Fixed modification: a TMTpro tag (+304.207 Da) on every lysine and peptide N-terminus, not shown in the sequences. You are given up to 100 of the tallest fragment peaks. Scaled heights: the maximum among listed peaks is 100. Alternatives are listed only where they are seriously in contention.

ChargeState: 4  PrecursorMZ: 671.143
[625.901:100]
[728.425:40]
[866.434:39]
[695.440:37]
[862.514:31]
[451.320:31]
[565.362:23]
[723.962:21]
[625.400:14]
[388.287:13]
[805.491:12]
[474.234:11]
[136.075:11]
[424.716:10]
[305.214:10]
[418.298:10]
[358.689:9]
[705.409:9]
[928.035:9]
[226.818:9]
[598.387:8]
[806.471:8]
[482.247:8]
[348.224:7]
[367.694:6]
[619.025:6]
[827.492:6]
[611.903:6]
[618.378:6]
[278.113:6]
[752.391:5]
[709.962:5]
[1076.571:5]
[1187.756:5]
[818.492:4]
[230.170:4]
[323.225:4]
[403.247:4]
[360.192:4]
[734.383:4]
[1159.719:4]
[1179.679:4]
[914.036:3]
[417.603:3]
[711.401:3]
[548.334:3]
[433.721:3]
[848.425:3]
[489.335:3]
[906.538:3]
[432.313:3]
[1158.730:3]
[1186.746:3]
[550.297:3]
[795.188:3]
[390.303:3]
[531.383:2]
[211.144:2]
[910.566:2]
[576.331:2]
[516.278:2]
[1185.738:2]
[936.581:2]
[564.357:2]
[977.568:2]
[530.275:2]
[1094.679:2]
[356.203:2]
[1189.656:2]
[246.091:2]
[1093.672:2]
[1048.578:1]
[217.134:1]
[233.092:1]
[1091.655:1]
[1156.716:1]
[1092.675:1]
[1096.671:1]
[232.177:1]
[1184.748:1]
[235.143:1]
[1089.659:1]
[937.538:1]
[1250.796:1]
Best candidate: IAESIKPVYNMVYNK, 99%
Bonds covered: 13 of 14
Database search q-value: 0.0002
From protein: NADH dehydrogenase I chain L (nuoL, Q6MGN6)
Location: 551-565
Measured neutral mass: 2680.543 Da
Identified fragments: 625.901: b6++, 728.425: y3+, 862.514: b10++, 451.320: y1+, 565.362: y2+, 723.962: b8++, 805.491: b9++, 474.234: int(PVYN), 136.075: immonium Y, 305.214: tag ion, 418.298: b1+, 705.409: b4+, 928.035: b11++, 827.492: y4+, 618.378: b3+, 278.113: int(YN), 818.492: b5+, 360.192: int(PVY), 711.401: y3-NH3+, 548.334: y2-NH3+, 489.335: b2+, 390.303: a1+, 977.568: b12++, 356.203: y3-NH3++, 246.091: int(NM), 1250.796: b6+
Probable second peptide in the scan: MNTTNPLLQPFK (3+), giving 550.297: b2+, 598.387: y2+, 695.440: y3+, 752.391: b4+, 866.434: b5+, 936.581: y5+, 1076.571: b7+, 1189.656: b8+

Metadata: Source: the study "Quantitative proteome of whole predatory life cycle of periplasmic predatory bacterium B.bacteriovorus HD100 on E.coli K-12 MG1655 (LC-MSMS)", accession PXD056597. Taxonomy: Bdellovibrio bacteriovorus HD100. Experimental condition: strain: HD100 and K-12 MG1655; material: cell pellet; genotype: wild type; medium: Ca/HEPES buffer. Digest: trypsin. Measurements were performed with Orbitrap Fusion Lumos as the instrument.